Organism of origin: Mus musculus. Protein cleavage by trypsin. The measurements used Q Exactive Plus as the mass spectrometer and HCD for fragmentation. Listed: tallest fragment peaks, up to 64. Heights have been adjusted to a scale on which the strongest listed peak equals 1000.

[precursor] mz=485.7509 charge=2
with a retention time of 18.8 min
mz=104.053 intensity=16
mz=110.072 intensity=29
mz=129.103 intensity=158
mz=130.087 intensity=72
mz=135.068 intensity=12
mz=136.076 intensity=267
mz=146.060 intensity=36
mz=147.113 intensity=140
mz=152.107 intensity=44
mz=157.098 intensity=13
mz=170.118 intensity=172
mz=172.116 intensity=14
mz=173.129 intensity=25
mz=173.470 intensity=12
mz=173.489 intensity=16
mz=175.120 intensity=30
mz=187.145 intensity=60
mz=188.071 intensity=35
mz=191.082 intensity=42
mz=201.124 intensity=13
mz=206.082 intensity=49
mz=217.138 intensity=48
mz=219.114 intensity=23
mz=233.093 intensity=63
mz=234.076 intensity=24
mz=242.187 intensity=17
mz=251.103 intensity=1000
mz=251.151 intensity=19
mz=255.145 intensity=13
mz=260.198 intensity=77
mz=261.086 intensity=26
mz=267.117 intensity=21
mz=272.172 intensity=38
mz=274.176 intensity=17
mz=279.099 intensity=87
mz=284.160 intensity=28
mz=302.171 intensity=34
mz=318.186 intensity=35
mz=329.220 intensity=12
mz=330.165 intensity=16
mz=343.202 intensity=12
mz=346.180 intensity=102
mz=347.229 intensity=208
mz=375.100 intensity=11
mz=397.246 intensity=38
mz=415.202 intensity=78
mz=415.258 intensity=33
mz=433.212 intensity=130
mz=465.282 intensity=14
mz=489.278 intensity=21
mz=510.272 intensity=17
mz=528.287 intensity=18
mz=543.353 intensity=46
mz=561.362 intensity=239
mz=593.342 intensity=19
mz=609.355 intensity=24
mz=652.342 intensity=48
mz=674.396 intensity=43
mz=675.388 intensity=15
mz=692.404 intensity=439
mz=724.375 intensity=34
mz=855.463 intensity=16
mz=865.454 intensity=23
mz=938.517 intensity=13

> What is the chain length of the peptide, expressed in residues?
Number of residues: 7.

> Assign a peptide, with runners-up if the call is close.
1. DYMK[+86.0368]SLK: probable, 90%

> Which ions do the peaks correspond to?
104.053 M immonium; 129.103 y1-H2O; 130.087 y1-NH3; 136.076 Y immonium; 147.113 y1; 173.129 internal SL-CO; 201.124 internal SL; 242.187 y2-H2O; 251.103 a2; 260.198 y2; 261.086 b2-H2O; 274.176 internal K[+86.0368]S-CO; 279.099 b2; 284.160 internal K[+86.0368]S-H2O; 302.171 internal K[+86.0368]S; 318.186 internal MK[+86.0368]-CO; 329.220 y3-H2O; 346.180 internal MK[+86.0368]; 347.229 y3; 397.246 internal K[+86.0368]SL-H2O; 415.202 internal MK[+86.0368]S-H2O; 415.258 internal K[+86.0368]SL; 433.212 internal MK[+86.0368]S; 543.353 y4-H2O; 561.362 y4; 674.396 y5-H2O; 692.404 y5; 855.463 y6